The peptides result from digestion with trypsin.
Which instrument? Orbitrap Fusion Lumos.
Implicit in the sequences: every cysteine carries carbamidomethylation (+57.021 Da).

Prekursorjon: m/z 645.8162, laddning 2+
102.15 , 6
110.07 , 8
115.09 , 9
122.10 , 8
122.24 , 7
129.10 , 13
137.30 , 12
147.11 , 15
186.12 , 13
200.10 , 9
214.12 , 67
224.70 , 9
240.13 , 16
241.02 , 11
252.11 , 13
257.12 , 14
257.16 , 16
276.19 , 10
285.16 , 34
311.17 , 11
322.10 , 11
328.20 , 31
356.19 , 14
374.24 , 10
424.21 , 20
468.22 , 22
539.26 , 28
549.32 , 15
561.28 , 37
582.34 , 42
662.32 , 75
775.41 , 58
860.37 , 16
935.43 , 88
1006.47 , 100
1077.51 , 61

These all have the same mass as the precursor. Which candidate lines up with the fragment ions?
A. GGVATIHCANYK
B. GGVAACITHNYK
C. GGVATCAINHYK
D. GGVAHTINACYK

GGVAACITHNYK, choice B.

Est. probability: 99%
Fragment ions:
110.07,immonium H
129.10,y(1)-H2O
147.11,y(1)
186.12,a(3)
214.12,b(3)
252.11,int HN
257.16,a(4)
285.16,b(4)
328.20,a(5)
356.19,b(5)
424.21,y(3)
468.22,y(7) 2+
539.26,y(9) 2+
561.28,y(4)
662.32,y(5)
775.41,y(6)
935.43,y(7)
1006.47,y(8)
1077.51,y(9)